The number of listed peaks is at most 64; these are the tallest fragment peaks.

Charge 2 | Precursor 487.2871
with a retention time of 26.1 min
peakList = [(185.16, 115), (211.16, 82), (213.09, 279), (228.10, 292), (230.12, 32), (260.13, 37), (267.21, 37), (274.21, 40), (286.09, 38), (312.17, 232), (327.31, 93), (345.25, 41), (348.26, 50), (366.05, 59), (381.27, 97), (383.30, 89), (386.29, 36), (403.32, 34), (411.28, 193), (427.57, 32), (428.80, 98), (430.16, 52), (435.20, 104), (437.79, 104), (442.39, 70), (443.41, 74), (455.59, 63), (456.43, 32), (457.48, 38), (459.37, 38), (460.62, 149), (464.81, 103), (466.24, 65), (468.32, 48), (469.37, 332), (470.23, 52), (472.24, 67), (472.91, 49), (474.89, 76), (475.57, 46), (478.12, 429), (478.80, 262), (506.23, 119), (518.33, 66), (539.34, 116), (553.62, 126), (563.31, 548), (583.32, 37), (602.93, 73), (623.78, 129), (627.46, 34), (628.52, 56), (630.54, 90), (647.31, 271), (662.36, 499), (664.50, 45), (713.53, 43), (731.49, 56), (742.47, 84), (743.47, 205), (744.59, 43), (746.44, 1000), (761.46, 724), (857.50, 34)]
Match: VLVVGASGSGK 99%
Modifications: none
Formula: C42H76N12O14
Calculated mass: 972.5604 Da
Matched intensity: 48%
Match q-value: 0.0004
Protein: Putative ABC transporter ATP-binding protein SAV2684 (SAV2684, Q99QV7)
Residues: 36-46
Protein's organism: Staphylococcus aureus
Measured neutral mass: 972.560 Da
Peak assignments: a2 at 185.16, b2 at 213.09, y3-NH3 at 274.21, b3 at 312.17, y4 at 348.26, y9++ at 381.27, a4 at 383.30, b4 at 411.28, y5 at 435.20, y10++ at 437.79, b5 at 468.32, parent-H2O++ at 478.12, y6 at 506.23, b6 at 539.34, y7 at 563.31, y8 at 662.36, a9 at 742.47, y9-H2O at 743.47, y9-H2O isotope at 744.59, y9 at 761.46, y10-NH3 at 857.50

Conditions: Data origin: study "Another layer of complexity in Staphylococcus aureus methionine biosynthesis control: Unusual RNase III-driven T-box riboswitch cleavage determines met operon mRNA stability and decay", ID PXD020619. Species: Staphylococcus aureus subsp. aureus str. Newman. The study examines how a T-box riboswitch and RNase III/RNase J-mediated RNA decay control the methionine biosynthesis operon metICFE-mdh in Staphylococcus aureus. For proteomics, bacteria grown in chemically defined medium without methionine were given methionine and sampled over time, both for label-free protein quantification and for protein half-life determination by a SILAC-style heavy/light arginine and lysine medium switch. The sample: strain: Newman; material: cells; medium: chemically defined medium without methionine; treatment: methionine addition after methionine deprivation; dose: 10 mM methionine; time: 60 min after methionine addition; method: Orbitrap Elite, label-free. Digestion was done with trypsin. Fragmentation = CID. Low-resolution MS/MS; allow 0.5 m/z on fragment masses.